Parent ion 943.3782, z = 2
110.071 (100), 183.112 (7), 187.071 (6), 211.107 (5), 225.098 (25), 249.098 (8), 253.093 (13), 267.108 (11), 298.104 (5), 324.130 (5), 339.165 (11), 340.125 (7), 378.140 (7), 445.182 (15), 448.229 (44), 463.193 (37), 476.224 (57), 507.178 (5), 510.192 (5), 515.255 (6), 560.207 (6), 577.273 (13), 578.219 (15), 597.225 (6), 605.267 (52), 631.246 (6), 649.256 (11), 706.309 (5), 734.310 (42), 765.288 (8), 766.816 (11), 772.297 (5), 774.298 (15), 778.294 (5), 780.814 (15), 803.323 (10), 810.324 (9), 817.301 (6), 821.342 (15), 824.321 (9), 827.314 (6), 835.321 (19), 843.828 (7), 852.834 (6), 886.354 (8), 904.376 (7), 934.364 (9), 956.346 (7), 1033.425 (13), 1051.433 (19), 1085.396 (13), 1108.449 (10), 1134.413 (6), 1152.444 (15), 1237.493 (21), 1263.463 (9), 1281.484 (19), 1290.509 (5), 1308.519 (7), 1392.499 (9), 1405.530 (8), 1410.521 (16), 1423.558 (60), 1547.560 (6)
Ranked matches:
  [Gln->pyro-Glu]-QVQHEESTEGEADHSGY [near certain, 99%]
Theoretical neutral mass: 1884.7398 Da
Precursor error: +1.1 ppm
Matched intensity: 90%
Cleavages seen: 14 of 16
Protein: Ubiquitin recognition factor in ER-associated degradation protein 1 (UFD1, Q92890)
Location: 203-219
Organism: Homo sapiens
Order not shown by the fragments: Q1-V2, T8-E9
Labelled peaks:
110.071 100 imm. H
183.112 7 a(2)
187.071 6 internal-EG
211.107 5 b(2)
225.098 25 internal-HS
249.098 8 internal-HE-H2O
253.093 13 internal-DH
267.108 11 internal-HE
298.104 5 unknown
324.130 5 internal-ADH
339.165 11 b(3)
340.125 7 internal-DHS
378.140 7 unknown
445.182 15 y(4)-H2O
448.229 44 a(4)
463.193 37 y(4)
476.224 57 b(4)
507.178 5 unknown
510.192 5 unknown
515.255 6 unknown
560.207 6 y(5)-H2O
577.273 13 a(5)
578.219 15 y(5)
597.225 6 unknown
605.267 52 b(5)
631.246 6 y(6)-H2O
649.256 11 y(6)
706.309 5 a(6)
734.310 42 b(6)
765.288 8 y(14)-H2O++
766.816 11 unknown
772.297 5 b(14)-NH3++
774.298 15 y(14)++
778.294 5 y(7)
780.814 15 b(14)++
803.323 10 b(7)-H2O
810.324 9 unknown
817.301 6 y(8)-H2O
821.342 15 b(7)
824.321 9 b(15)++
827.314 6 unknown
835.321 19 y(8)
843.828 7 b(16)-H2O++
852.834 6 b(16)++
886.354 8 unknown
904.376 7 b(8)-H2O
934.364 9 parent-H2O++
956.346 7 unknown
1033.425 13 b(9)-H2O
1051.433 19 b(9)
1085.396 13 unknown
1108.449 10 b(10)
1134.413 6 unknown
1152.444 15 y(11)
1237.493 21 b(11)
1263.463 9 y(12)-H2O
1281.484 19 y(12)
1290.509 5 b(12)-H2O
1308.519 7 b(12)
1392.499 9 y(13)-H2O
1405.530 8 b(13)-H2O
1410.521 16 y(13)
1423.558 60 b(13)
1547.560 6 unknown

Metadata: The sample originates from Homo sapiens. Conditions of this sample: clinical group: histologically normal; time: adult; material: gallbladder; extract: basic reversed-phase peptide fractionation; method: basic reversed-phase fractionation, LTQ Orbitrap Elite; fraction: 09. Tandem mass spectra were obtained by HCD.